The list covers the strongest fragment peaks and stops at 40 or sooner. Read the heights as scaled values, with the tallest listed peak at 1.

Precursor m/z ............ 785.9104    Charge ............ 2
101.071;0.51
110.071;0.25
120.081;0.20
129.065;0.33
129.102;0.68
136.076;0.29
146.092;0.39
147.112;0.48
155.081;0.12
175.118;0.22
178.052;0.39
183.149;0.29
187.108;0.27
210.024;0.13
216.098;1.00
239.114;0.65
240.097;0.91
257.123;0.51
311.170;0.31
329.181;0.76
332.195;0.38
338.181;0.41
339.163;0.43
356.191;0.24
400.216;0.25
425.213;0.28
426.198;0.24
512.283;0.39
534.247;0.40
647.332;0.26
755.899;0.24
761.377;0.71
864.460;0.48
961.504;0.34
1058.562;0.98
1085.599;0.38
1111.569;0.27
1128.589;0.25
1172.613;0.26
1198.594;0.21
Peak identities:
ion	m/z
a1	101.071
y1-H2O	129.102
y1	147.112
VS internal	187.108
b2-H2O	239.114
b2-NH3	240.097
b2	257.123
y3	332.195
b3-H2O	338.181
b3-NH3	339.163
b3	356.191
b4-H2O	425.213
b4-NH3	426.198
y5	534.247
y6	647.332
y10-NH3	1111.569
y10	1128.589
y11-NH3	1198.594
Peptide candidates:
* QQVSPIRN[+0.9840]LSDGQK [good, 90%]
* QQVSPIR[+0.9840]NLSDGQK [speculative, 5%]
Positional isomers that this scan does not fully resolve.
Matched intensity: 46%; Protein's organism: Homo sapiens; Order not shown by the fragments: P5-N8, S10-D11, G12-Q13

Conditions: The analysed material came from Homo sapiens. Experimental condition: material: colon tissue; method: LC-MS/MS, Q Exactive HF. The peptides result from digestion with trypsin. Fragmentation by HCD.